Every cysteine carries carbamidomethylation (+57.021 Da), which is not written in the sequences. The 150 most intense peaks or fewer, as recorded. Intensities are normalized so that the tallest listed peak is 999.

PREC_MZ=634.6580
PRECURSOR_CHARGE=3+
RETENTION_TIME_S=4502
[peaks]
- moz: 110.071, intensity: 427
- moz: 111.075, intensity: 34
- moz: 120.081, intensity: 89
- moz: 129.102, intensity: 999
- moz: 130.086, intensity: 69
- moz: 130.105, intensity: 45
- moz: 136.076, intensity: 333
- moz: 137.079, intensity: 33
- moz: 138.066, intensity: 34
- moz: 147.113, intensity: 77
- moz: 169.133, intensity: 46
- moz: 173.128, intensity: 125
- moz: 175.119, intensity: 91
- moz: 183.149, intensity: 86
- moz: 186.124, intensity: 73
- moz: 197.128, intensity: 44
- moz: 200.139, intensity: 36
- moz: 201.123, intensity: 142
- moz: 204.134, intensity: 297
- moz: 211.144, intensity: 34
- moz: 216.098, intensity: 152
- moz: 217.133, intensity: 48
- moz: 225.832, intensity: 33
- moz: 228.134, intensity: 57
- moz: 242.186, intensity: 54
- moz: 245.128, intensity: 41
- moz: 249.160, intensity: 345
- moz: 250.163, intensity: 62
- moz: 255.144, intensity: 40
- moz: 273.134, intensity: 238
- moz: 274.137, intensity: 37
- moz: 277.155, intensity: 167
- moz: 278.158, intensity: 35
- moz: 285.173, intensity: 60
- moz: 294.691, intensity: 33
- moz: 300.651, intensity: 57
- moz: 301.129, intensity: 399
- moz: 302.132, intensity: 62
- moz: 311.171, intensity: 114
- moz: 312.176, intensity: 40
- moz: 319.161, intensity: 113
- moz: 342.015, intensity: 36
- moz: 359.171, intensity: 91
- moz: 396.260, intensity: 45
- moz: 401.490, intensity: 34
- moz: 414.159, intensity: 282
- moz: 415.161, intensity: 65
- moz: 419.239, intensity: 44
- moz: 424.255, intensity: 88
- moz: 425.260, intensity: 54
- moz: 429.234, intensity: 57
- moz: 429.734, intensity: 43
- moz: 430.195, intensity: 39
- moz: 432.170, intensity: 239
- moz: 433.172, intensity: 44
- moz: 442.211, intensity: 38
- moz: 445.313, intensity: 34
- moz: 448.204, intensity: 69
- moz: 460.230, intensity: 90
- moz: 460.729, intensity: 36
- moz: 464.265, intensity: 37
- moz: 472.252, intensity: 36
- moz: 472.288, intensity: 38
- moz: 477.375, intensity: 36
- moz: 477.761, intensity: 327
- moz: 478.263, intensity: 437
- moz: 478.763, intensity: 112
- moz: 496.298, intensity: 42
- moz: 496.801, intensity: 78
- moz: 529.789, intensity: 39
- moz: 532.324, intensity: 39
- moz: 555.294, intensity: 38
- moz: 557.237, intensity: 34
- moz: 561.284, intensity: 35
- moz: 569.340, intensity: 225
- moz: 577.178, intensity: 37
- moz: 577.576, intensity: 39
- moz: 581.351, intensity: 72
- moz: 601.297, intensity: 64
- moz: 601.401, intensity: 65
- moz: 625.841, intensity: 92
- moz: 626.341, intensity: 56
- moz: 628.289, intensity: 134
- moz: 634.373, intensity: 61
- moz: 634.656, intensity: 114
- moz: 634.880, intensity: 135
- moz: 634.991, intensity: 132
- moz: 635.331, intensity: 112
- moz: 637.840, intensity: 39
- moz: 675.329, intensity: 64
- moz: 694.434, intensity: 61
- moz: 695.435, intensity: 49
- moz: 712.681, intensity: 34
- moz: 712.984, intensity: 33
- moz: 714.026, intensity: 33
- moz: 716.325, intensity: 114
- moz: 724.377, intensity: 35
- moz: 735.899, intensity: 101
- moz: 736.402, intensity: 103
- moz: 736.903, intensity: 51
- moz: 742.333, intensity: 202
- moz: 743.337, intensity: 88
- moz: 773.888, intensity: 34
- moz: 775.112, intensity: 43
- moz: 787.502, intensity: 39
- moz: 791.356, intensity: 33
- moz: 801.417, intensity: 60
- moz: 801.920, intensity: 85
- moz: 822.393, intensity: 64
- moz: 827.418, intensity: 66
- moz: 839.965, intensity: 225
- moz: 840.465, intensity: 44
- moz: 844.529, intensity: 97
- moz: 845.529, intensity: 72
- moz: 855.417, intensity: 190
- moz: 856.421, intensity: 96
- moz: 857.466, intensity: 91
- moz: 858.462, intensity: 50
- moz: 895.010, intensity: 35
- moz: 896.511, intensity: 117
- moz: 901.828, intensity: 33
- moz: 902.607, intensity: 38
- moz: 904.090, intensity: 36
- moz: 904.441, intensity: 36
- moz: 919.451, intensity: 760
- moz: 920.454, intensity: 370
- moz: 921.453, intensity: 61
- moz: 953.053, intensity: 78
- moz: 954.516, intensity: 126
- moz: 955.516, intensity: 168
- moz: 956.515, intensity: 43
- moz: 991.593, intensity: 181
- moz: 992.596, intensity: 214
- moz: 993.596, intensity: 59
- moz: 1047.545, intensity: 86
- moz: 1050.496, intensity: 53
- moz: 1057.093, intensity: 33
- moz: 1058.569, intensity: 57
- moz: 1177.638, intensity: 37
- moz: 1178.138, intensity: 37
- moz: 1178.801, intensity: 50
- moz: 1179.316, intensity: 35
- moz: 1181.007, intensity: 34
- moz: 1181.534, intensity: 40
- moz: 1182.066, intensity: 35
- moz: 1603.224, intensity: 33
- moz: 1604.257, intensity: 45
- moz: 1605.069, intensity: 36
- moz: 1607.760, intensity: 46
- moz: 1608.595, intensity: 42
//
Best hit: HYMPVNLKPFNLEN(+0.98)GK
Estimated confidence: almost certain
Calculated mass: 1900.9506 Da
Measured neutral mass: 1900.952 Da
Identified fragments:
* 110.071 = imm(H)
* 111.075 = imm(H) iso1
* 120.081 = imm(F)
* 129.102 = y1-H2O
* 130.086 = y1-NH3
* 130.105 = y1-H2O iso1
* 136.076 = imm(Y)
* 137.079 = imm(Y) iso1
* 147.113 = y1
* 186.124 = y2-H2O
* 204.134 = y2
* 273.134 = a2
* 274.137 = a2 iso1
* 301.129 = b2
* 302.132 = b2 iso1
* 311.171 = internal PVN
* 312.176 = internal PVN iso1
* 319.161 = y3
* 359.171 = internal PFN
* 414.159 = b3-H2O
* 415.161 = b3-H2O iso1
* 424.255 = internal PVNL
* 425.260 = internal PVNL iso1
* 430.195 = y4-H2O
* 432.170 = b3
* 433.172 = b3 iso1
* 442.211 = internal MPVN
* 448.204 = y4
* 460.230 = y8 2+
* 460.729 = y8 2+ iso1
* 472.252 = internal PFNL
* 561.284 = y5
* 601.297 = internal PFNLE
* 628.289 = b5
* 634.656 = prec 3+
* 634.991 = prec 3+ iso1
* 635.331 = prec 3+ iso2
* 637.840 = y11 2+
* 675.329 = y6
* 716.325 = internal PFNLEN(+0.98)
* 735.899 = y13 2+
* 736.402 = y13 2+ iso1
* 736.903 = y13 2+ iso2
* 742.333 = b6
* 743.337 = b6 iso1
* 801.417 = y14 2+
* 801.920 = y14 2+ iso1
* 822.393 = y7
* 827.418 = a7
* 855.417 = b7
* 856.421 = b7 iso1
* 919.451 = y8
* 920.454 = y8 iso1
* 921.453 = y8 iso2
* 1047.545 = y9

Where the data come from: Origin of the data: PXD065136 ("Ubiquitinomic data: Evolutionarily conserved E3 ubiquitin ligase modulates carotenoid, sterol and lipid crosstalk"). Species of origin: Phaffia rhodozyma. Proteins were subjected to digestion with trypsin. Fragmentation: HCD; instrument: Q Exactive HF-X.